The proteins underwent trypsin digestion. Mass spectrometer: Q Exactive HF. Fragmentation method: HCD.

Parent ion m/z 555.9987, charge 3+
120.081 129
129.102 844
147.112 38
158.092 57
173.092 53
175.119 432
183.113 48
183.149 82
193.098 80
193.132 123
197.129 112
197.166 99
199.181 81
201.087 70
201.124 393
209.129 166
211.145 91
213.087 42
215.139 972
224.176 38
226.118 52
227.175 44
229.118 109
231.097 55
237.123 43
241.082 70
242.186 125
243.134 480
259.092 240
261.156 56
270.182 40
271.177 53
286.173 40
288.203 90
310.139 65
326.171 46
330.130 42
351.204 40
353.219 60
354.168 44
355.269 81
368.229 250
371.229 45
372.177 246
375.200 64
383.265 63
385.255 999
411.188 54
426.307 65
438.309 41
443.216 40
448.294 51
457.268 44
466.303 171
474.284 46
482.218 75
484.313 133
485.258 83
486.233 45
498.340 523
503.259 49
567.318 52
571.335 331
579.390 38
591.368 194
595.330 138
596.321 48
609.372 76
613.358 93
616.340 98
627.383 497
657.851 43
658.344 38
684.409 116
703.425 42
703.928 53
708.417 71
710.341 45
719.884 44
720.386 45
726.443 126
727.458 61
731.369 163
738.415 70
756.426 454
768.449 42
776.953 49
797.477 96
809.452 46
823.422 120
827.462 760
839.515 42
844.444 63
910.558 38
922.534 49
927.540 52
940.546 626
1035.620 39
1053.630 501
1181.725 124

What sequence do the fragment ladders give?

Taking the precursor at m/z 555.9987 with its charge of 3+, we get a neutral mass of 1664.974 Da.

y series from the C-terminal end, starting value H2O + H+ (19.018):
y1 175.119: +156.101 = R
y2 288.203: +113.084 = L/I
y3 385.255: +97.052 = P
y4 498.340: +113.085 = L/I
y5 627.383: +129.043 = E
y6 756.426: +129.043 = E
y7 827.462: +71.036 = A
y8 940.546: +113.084 = L/I
y9 1053.630: +113.084 = L/I
y10 1181.725: +128.095 = K
MH+ minus the last y ion: 484.26 = an unresolved gap

b series (read from the N-terminus; start 1.007, a proton):
b2 243.134: +242.127 = tentatively E + L/I, or K + N, order unknown
b3 372.177: +129.043 = E
b4 485.258: +113.081 = L/I
b5 613.358: +128.100 = K
b6 726.443: +113.085 = L/I
b8 910.558: +184.115 = tentatively A + L/I, order unknown

Result: [242.127]ELKLLAEELPLR, incomplete where a mass is shown. L = Leu or Ile.

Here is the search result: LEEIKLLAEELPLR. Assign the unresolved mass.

242.127 Da is LE, whose residues add up to 242.127.
The whole peptide comes to 1664.971 Da, against 1664.974 measured.

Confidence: firm
Peak annotations:
* 158.09 = y1-NH3
* 173.09 = AE-CO internal
* 175.12 = y1
* 183.15 = LP-CO internal
* 193.13 = y3^2
* 199.18 = LL-CO internal
* 201.09 = AE internal
* 211.15 = LP internal
* 215.14 = a2
* 227.18 = LL internal
* 231.10 = EE-CO internal
* 241.08 = EE-H2O internal
* 242.19 = IK internal
* 243.13 = b2
* 259.09 = EE internal
* 271.18 = y2-NH3
* 288.20 = y2
* 330.13 = AEE internal
* 353.22 = EIK-H2O internal
* 354.17 = b3-H2O
* 355.27 = IKL internal
* 368.23 = y3-NH3
* 371.23 = EIK internal
* 372.18 = b3
* 385.26 = y3
* 426.31 = KLLA internal
* 443.22 = LAEE internal
* 457.27 = a4
* 484.31 = EIKL internal
* 485.26 = b4
* 498.34 = y4
* 591.37 = y10^2
* 609.37 = y5-H2O
* 613.36 = b5
* 627.38 = y5
* 703.43 = y12-H2O^2
* 703.93 = y12-H2O^2 M+1
* 726.44 = b6
* 738.42 = y6-H2O
* 756.43 = y6
* 776.95 = y13^2
* 809.45 = y7-H2O
* 827.46 = y7
* 910.56 = b8
* 922.53 = y8-H2O
* 940.55 = y8
* 1035.62 = y9-H2O
* 1053.63 = y9
* 1181.73 = y10